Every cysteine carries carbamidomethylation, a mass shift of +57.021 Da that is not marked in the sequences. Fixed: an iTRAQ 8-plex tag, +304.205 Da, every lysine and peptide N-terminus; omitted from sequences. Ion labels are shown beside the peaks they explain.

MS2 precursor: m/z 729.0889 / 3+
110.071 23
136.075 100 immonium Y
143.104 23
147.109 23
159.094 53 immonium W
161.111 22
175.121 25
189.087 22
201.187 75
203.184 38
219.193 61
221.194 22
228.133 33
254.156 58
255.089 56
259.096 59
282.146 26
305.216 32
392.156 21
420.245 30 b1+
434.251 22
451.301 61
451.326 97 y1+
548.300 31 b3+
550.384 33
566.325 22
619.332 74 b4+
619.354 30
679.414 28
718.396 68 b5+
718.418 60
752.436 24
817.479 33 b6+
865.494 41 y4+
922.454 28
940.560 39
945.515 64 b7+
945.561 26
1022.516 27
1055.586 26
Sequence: DGAAVVQYLVWLDK
Chance of being right: 99%
Theoretical neutral mass: 2184.2404 Da | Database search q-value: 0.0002 | Protein's organism: Arachis hypogaea | Stretches of unproven order: G2-A3, Y8-V10, W11-D13

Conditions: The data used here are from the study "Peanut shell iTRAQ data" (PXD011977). Species sampled: Arachis hypogaea. The protease here was trypsin. Run on TripleTOF 5600.